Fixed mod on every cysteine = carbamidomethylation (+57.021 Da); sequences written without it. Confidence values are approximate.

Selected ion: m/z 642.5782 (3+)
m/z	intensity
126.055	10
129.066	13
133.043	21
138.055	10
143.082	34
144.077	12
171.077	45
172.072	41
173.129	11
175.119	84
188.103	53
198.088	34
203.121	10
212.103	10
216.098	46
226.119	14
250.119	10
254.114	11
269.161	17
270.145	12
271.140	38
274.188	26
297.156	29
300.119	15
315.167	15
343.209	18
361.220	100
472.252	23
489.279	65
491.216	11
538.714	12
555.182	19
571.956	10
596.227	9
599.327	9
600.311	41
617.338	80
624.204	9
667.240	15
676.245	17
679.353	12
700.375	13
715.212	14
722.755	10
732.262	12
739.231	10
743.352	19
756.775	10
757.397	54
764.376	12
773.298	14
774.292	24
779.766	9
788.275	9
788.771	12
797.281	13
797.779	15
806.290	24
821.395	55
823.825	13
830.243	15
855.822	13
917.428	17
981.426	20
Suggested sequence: NTVMECDACGM(ox)QQSVR, carrying an aluminium ion in place of three protons (+23.958 Da) at an undetermined site (90%)
Protein's organism: Homo sapiens
Fragment matches: 133.043 imm(C(cam)), 175.119 y1, 188.103 a2, 198.088 b2-H2O, 216.098 b2, 274.188 y2, 297.156 b3-H2O, 315.167 b3, 343.209 y3-H2O, 361.220 y3, 472.252 y4-NH3, 489.279 y4, 491.216 y8++, 596.227 y10++, 599.327 y5-H2O, 600.311 y5-NH3, 617.338 y5, 667.240 y11-H2O++, 676.245 y11++, 700.375 y6-CH4SO, 757.397 y7-CH4SO, 764.376 y6, 797.281 y13-H2O++, 797.779 y13-NH3++, 806.290 y13++, 821.395 y7, 823.825 y14-CH4SO++, 855.822 y14++, 917.428 y8-CH4SO, 981.426 y8

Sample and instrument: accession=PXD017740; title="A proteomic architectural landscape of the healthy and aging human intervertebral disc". Sample from Homo sapiens. Sample conditions: material: intervertebral disc; extract: 4M guanidine hydrochloride extract, tryptic peptides; fraction: high pH reversed-phase fraction 2. The digest was prepared with trypsin. Note that the data were acquired on Orbitrap Fusion Lumos with HCD fragmentation.